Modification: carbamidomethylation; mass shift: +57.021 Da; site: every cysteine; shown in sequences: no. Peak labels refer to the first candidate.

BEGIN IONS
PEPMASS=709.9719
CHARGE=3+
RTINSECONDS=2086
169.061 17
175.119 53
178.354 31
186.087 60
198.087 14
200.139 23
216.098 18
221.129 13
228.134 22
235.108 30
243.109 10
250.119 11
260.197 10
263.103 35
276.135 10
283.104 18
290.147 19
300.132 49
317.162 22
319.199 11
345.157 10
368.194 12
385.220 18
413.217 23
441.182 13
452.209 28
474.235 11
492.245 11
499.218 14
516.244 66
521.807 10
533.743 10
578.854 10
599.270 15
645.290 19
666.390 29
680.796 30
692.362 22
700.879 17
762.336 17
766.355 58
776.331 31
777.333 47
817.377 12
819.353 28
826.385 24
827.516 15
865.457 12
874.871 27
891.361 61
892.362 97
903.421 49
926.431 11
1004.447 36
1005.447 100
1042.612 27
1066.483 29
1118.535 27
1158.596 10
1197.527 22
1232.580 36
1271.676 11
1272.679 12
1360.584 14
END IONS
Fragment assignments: 175.12 y1; 290.15 y2; 276.14 y4^2; 766.36 y7; 903.42 y8; 452.21 y8^2; 1066.48 y9; 533.74 y9^2; 1197.53 y10; 599.27 y10^2; 1360.58 y11; 680.80 y11^2; 762.34 y12^2; 819.35 y13^2; 216.10 b3; 874.87 y14-17^2; 198.09 b3-18; 345.16 b4-18; 441.18 int NYY
Proposed sequence: GGTFQNYYMYHGGTNFDR (0.99)
Modified residues: none; Elemental formula: C95H126N26O29S; Theoretical neutral mass: 2126.8905 Da; Intensity explained: 28%; Backbone bonds with an ion: 11 of 17; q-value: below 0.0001; Residues the ladder does not order: G1-T3, F4-Q5, G12-T14, N15-F16
Further peaks fit a co-eluting peptide: GQNLLDMEPEDR, charge 2, m/z 708.83; its peaks: 186.09 b2; 300.13 b3; 413.22 b4; 516.24 y4; 645.29 y5; 776.33 y6; 891.36 y7; 1004.45 y8

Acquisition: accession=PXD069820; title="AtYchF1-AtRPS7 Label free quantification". Material from Arabidopsis thaliana was analysed. Conditions of this sample: material: whole seedlings; time: 11 days old. Proteins were digested with trypsin. The fragmentation method was HCD, and the measurements were made on Orbitrap Fusion Lumos.